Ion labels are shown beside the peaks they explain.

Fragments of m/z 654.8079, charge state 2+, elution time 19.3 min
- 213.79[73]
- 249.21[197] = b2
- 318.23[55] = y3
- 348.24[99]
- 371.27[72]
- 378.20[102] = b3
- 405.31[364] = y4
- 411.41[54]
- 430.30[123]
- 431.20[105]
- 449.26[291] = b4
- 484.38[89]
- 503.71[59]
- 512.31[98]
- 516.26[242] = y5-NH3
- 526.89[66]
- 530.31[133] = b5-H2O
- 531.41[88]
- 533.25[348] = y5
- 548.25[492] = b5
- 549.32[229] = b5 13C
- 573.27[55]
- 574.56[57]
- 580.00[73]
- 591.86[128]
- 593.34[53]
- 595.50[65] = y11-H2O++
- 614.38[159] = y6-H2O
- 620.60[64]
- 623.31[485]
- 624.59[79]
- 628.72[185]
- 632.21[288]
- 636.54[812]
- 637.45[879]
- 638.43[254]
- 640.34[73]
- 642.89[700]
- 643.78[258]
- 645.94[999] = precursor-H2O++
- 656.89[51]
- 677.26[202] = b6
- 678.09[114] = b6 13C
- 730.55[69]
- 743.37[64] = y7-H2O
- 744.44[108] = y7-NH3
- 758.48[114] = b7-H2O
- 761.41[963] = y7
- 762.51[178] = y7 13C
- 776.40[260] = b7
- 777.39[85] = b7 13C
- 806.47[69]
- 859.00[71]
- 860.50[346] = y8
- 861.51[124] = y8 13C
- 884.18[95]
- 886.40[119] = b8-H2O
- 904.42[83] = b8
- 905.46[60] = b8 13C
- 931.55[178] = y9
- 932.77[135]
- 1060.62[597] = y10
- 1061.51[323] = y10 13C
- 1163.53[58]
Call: TM(+15.99)EAVEVQSGNK, almost certain
Modified residues: oxidation on M2
Chemical formula: C52H89N15O22S
Calculated mass: 1307.6027 Da
Precursor mass error: -1.1 ppm
Explained intensity: 56%
Protein: Aspartate--tRNA ligase (aspS, A0A1M6BWM7)
Species: Butyrivibrio fibrisolvens
Order taken from the database: T1-M2, G10-K12

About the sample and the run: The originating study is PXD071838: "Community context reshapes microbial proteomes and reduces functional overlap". Digestion protease: trypsin. Fragment ions were generated by CID. The fragment scans are low resolution (about ±0.5 m/z).